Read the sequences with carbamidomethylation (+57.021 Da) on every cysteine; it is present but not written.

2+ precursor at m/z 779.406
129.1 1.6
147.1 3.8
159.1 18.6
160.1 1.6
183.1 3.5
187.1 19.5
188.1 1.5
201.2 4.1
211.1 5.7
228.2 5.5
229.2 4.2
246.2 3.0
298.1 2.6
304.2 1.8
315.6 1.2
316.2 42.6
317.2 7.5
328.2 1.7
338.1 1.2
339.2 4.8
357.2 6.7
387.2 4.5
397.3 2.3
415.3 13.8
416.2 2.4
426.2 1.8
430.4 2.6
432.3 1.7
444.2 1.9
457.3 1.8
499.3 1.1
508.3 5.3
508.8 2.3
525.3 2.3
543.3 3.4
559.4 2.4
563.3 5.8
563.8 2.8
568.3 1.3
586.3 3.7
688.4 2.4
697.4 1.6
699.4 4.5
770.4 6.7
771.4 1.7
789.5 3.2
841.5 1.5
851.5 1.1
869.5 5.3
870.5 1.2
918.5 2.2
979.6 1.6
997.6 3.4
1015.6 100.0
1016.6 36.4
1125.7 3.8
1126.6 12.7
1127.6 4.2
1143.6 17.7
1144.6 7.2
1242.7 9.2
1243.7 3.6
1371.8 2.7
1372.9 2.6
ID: SVEVQPETEEIAVK
Assignment confidence: very high
Elemental formula: C67H112N16O26
Calculated mass: 1556.7934 Da
Backbone bonds with an ion: 12 of 13
Protein match: Uncharacterized protein (Nmar_1599, A9A617)
Protein positions: 75-88
Fragment ions: 147.1 [y1] | 159.1 [a2] | 187.1 [b2] | 228.2 [y2-H2O] | 246.2 [y2] | 298.1 [b3-H2O] | 316.2 [b3] | 317.2 [y3] | 387.2 [a4] | 397.3 [b4-H2O] | 415.3 [b4] | 416.2 [b4 isotope] | 430.4 [y4] | 508.3 [y9++] | 525.3 [b5-H2O] | 543.3 [b5] | 559.4 [y5] | 563.3 [y10-H2O++] | 688.4 [y6] | 770.4 [parent-H2O++] | 789.5 [y7] | 918.5 [y8] | 997.6 [y9-H2O] | 1015.6 [y9] | 1016.6 [y9 isotope] | 1125.7 [y10-H2O] | 1126.6 [y10-NH3] | 1127.6 [y10-NH3 isotope] | 1143.6 [y10] | 1144.6 [y10 isotope] | 1242.7 [y11] | 1243.7 [y11 isotope] | 1371.8 [y12] | 1372.9 [y12 isotope]

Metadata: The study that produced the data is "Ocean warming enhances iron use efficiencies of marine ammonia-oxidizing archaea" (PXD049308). Source organism: Nitrosopumilus maritimus SCM1. The digestion used trypsin. Instrument for these spectra: Orbitrap Fusion. Fragment m/z values are accurate only to about 0.5.